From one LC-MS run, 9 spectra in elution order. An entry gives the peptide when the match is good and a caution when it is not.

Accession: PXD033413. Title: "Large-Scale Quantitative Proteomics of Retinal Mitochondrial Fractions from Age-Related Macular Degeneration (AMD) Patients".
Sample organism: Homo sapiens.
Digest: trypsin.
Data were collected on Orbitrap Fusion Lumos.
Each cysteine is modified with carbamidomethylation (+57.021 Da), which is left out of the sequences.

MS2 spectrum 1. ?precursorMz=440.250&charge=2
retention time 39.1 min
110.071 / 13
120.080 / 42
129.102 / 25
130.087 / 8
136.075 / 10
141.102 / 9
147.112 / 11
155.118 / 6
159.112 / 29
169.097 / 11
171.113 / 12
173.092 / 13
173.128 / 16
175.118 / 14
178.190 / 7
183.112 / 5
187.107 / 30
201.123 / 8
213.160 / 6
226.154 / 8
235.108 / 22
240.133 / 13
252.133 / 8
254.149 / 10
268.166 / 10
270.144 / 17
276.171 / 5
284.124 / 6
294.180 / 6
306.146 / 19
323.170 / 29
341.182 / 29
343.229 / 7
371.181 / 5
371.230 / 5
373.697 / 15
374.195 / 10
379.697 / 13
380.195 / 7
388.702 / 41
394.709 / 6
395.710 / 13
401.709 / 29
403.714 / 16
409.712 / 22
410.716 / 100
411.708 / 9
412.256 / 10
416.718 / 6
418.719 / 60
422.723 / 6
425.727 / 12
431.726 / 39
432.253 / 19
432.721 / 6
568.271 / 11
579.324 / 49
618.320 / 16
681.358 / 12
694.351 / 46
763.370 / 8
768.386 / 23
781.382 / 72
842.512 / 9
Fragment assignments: none
Sequence: no confident match
Precursor neutral mass: 878.485 Da

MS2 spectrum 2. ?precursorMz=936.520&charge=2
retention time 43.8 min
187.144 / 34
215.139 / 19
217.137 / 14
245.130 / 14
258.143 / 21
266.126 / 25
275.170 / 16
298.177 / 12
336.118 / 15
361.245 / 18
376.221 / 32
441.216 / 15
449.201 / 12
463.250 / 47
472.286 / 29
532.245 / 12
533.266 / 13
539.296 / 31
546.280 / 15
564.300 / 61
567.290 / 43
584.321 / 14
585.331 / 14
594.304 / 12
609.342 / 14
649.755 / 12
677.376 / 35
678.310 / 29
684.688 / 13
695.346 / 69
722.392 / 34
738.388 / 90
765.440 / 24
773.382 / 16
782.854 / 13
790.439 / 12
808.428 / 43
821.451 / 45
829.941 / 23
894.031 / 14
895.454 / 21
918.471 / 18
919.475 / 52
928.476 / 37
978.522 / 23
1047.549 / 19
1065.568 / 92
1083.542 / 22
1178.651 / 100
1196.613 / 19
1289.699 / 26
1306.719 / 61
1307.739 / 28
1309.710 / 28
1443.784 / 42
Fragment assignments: none
Sequence: unknown
Precursor neutral mass: 1871.025 Da
Several fragments fit a peptide of similar m/z: TISQHQISTSIITSTQK (2+, m/z 937.00): b2 215.14, y2 275.17, y3 376.22, y4 463.25, y5 564.30, b5 567.29, b6 695.35, b7 808.43, b10 1083.54, y12 1306.72, b12 1309.71, y13 1443.78

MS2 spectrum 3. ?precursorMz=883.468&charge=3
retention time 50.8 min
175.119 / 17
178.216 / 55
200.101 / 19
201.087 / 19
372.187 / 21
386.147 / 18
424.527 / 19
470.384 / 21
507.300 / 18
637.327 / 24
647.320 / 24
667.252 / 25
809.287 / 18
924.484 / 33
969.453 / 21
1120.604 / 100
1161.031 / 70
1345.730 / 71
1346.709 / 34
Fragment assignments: none
Sequence: unknown
Precursor neutral mass: 2647.382 Da
Several fragments fit a peptide of similar m/z: NKEPPAPAQQLQPQPVAVQGPEPAR (3+, m/z 883.13): y1 175.12, b3 372.19, b6 637.33, y9 924.48, y11 1120.60, y13 1345.73

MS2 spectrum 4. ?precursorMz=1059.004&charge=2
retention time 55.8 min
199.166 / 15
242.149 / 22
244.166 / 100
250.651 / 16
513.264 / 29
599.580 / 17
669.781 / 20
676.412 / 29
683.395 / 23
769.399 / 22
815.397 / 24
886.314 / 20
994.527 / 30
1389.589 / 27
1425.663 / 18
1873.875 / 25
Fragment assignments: none
Sequence: no peptide assigned
Precursor neutral mass: 2115.993 Da

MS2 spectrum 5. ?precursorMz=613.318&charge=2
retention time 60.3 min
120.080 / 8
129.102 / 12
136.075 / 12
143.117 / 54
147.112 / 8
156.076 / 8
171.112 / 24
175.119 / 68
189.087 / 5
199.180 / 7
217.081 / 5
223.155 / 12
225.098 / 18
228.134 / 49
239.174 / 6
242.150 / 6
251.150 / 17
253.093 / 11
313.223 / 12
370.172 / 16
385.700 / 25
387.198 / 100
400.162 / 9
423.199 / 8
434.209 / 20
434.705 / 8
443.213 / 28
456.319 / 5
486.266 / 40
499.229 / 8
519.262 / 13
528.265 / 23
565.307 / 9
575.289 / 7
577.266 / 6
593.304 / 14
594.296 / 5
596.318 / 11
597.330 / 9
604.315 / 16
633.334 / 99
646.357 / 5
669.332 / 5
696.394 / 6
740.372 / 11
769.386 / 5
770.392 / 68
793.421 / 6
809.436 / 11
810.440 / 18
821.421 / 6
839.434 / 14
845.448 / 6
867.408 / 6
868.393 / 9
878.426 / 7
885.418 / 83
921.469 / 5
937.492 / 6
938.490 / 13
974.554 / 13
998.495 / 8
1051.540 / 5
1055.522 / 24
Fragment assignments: none
Sequence: none found
Precursor neutral mass: 1224.621 Da

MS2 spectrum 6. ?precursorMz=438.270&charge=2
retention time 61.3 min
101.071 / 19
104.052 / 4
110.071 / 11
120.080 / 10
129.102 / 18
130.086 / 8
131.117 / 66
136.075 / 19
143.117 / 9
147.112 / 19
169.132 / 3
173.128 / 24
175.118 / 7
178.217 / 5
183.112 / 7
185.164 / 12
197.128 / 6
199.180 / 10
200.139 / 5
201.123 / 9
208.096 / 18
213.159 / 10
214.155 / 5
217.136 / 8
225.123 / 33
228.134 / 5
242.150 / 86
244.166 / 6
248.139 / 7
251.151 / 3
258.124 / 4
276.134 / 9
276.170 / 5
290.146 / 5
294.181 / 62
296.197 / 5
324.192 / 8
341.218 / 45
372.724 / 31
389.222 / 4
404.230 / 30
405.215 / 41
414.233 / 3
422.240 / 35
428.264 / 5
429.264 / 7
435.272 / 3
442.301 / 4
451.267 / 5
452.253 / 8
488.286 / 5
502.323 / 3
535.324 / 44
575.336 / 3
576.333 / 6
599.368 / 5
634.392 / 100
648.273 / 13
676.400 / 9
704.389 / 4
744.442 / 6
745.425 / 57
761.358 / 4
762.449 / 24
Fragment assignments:
immonium Q 101.07
immonium F 120.08
y1-H2O 129.10
y1-NH3 130.09
y1 147.11
internal-VI-CO 185.16
internal-QV-CO 200.14
internal-VI 213.16
a2 214.16
b2-NH3 225.12
internal-QV 228.13
b2 242.15
internal-QF-CO 248.14
internal-QF 276.13
y2-H2O 276.17
y2 294.18
b3-NH3 324.19
b3 341.22
y3-H2O 404.23
y3-NH3 405.22
y3 422.24
precursor-H2O++ 429.26
internal-VIQF 488.29
y4 535.32
y5 634.39
y6-NH3 745.43
y6 762.45
Sequence: LQVIQFK
Estimated probability: 90%
Calculated mass: 874.5276 Da
Matched intensity: 67%
Precursor neutral mass: 874.525 Da

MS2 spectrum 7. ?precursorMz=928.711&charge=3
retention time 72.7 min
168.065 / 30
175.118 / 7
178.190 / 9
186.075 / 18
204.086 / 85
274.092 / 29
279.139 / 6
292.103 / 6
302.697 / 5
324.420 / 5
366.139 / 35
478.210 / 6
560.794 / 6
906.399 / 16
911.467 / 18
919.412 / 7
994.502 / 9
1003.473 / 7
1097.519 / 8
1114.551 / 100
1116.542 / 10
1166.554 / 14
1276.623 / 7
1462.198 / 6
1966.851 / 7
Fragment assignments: none
Sequence: unidentified
Precursor neutral mass: 2783.111 Da

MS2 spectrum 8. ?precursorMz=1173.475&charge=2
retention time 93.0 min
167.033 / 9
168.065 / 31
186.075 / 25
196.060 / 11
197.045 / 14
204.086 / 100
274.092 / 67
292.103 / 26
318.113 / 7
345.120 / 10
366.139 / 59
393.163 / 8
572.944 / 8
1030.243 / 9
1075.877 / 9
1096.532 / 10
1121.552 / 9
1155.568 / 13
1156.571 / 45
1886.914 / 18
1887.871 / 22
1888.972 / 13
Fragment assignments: none
Sequence: unassigned
Precursor neutral mass: 2344.935 Da

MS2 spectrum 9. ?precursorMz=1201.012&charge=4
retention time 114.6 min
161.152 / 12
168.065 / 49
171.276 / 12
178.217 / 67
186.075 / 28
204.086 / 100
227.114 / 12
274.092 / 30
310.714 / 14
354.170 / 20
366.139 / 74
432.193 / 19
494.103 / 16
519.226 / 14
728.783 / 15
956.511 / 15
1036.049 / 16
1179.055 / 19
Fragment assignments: none
Sequence: unassigned
Precursor neutral mass: 4800.019 Da